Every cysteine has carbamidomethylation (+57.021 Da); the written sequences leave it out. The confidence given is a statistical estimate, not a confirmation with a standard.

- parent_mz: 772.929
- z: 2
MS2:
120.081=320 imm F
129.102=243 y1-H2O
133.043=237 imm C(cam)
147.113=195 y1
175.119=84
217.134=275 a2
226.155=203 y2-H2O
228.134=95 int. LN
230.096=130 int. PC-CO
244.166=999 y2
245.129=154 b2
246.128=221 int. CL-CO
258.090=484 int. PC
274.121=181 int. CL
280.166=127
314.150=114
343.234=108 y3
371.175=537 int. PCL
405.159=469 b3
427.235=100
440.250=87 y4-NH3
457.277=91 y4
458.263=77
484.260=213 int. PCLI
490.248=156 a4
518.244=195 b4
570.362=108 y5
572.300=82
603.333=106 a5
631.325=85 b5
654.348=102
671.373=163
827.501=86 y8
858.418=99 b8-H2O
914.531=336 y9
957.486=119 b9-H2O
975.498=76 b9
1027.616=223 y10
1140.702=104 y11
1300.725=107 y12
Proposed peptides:
1. FPCLISGTVLNVPK (high, 99%)
PTMs: only the fixed ones
Chemical formula: C71H117N17O19S
Calculated monoisotopic mass: 1543.8432 Da

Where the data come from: The study's record names Spodoptera frugiperda and Trichoplusia ni. The sample: strain: Sf21; material: cells; extract: tryptic peptides, high pH reversed-phase prefractionated; method: MaxQuant Andromeda peak list, HCD FTMS. Enzyme: trypsin. Peaks come from MaxQuant's processed lists, in which most multiply charged fragments are given as 1+.